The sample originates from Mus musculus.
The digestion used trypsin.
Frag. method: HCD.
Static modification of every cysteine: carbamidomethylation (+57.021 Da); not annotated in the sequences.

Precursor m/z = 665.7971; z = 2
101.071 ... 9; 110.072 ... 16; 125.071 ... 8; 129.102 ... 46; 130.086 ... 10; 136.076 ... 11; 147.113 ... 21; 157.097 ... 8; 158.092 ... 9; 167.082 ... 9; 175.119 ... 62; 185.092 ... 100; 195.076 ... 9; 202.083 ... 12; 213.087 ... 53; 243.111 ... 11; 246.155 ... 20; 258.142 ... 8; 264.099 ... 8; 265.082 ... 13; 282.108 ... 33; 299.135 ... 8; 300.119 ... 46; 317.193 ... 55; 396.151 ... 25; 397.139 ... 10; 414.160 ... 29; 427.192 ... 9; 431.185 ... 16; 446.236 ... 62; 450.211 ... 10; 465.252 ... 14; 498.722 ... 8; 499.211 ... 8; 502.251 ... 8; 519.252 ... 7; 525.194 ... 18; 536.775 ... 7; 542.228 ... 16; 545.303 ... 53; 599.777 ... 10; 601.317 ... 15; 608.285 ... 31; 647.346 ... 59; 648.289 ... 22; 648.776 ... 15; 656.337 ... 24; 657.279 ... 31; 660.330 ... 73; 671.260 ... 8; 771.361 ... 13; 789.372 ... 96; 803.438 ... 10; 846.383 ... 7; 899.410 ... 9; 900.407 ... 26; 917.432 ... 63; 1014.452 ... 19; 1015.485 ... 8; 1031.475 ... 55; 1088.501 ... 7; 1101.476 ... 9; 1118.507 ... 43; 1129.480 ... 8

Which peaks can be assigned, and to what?
Imm-Q	101.071
y(1)-NH3	158.092
y(1)	175.119
a(2)	185.092
b(2)-H2O	195.076
int. SN	202.083
b(2)	213.087
int. NQ	243.111
y(2)	246.155
b(3)-H2O	282.108
int. PSN	299.135
b(3)	300.119
y(3)	317.193
b(4)-H2O	396.151
b(4)-NH3	397.139
b(4)	414.160
int. PSNQ	427.192
y(4)	446.236
y(8)-H2O++	450.211
b(5)-NH3	525.194
y(5)	545.303
y(11)++	608.285
p-NH3++	657.279
y(6)	660.330
b(6)	671.260
y(7)-H2O	771.361
y(7)	789.372
y(8)-NH3	900.407
y(8)	917.432
y(9)-NH3	1014.452
y(9)	1031.475
y(10)-NH3	1101.476
y(10)	1118.507

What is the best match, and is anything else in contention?
DPSNQEDVEAAR [99%]

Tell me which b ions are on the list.
b2, b3, b4 and b6.